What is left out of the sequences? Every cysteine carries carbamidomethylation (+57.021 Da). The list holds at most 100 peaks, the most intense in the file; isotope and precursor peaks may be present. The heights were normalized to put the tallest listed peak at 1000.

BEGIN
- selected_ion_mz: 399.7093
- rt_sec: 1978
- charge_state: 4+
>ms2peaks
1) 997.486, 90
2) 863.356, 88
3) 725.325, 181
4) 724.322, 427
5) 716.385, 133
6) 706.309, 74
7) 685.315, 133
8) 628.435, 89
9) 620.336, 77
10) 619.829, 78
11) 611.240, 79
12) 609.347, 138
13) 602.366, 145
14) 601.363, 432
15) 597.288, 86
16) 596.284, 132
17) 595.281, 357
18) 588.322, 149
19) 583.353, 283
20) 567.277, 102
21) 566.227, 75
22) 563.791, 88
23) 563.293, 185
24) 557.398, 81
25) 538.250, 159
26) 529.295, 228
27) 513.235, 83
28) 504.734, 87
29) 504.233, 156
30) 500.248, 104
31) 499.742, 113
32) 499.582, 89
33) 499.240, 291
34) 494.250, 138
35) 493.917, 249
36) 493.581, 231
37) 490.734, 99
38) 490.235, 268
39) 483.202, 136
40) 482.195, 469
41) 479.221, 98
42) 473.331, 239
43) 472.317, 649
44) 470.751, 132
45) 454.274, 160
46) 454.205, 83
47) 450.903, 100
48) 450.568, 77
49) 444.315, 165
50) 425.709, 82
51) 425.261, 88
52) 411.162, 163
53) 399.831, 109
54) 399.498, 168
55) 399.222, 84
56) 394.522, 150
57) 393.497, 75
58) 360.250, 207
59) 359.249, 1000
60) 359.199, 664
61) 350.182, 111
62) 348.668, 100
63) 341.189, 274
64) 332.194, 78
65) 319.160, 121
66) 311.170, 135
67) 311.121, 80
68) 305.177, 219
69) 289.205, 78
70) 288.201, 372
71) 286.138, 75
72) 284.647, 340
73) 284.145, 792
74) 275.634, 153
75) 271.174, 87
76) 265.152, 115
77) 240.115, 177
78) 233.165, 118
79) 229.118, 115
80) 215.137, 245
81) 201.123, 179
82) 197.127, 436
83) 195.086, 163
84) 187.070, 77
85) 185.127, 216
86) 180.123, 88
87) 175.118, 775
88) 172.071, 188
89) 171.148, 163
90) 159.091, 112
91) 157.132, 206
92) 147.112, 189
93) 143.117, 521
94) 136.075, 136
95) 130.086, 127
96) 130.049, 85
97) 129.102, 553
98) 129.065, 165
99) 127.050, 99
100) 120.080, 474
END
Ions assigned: 175.118 [y1]; 359.199 [y3]; 609.347 [y5]; 305.177 [y5 2+]; 997.486 [y8]; 499.240 [y8 2+]; 563.293 [y9 2+]; 619.829 [y10 2+]; 499.582 [y12 3+]; 229.118 [b2]; 341.189 [y3-H2O]; 454.274 [y4-H2O]; 490.235 [y8-H2O 2+]; 201.123 [a2]; 159.091 [immonium W]; 490.734 [y8-H2O 2+ 13C]; 499.742 [y8 2+ 13C]; 500.248 [y8 2+ 13C2]; 563.791 [y9 2+ 13C]; 620.336 [y10 2+ 13C]
Leading candidate: VEELKDSWHLPSR
Confidence in the match: confident, 99%
Formula: C71H110N20O22
Theoretical neutral mass: 1594.8104 Da
Precursor error: -1.4 ppm
Explained intensity: 21%
Bonds covered: 8 of 12
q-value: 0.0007
Protein: Conserved oligomeric Golgi complex subunit 1 (cogc-1, G5EE66)
Organism: Caenorhabditis elegans
Measured neutral mass: 1594.808 Da
Residues whose order the peaks leave open: D6-W8, H9-L10, P11-S12

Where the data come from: The sample under study is from Caenorhabditis elegans. Conditions of this sample: material: embryos; treatment: heat stress (26 °C); extract: GFP-Trap immunoprecipitation. Enzymatic digestion was performed using trypsin. Instrument = Orbitrap Exploris 480; fragmentation = HCD.